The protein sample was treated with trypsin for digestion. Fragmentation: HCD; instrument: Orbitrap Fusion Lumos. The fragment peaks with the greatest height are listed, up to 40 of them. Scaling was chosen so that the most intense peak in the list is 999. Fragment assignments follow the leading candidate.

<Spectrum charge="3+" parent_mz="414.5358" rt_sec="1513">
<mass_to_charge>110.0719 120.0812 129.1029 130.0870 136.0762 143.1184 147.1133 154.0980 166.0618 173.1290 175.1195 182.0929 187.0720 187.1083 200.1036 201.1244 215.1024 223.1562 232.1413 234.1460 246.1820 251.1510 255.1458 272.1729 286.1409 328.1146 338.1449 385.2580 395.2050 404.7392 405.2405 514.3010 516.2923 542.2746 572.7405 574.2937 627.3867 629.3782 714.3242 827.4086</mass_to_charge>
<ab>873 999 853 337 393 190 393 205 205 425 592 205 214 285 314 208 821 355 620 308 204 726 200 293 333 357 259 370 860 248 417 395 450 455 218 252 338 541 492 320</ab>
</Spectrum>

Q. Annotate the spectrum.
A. y1+ +R 175.1195, y2+ +G 232.1413, y3+ +Y 395.2050, y4+ +F 542.2746, y5+ +D(cam) 714.3242, y6+ +L 827.4086, imm. F 120.0812, imm. Y 136.0762

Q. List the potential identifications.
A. DGNKLD(cam)FYGR - high, 90%

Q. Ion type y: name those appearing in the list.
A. y1, y2, y3, y4, y5 and y6.

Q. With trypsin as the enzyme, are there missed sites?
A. 1 missed: after K4.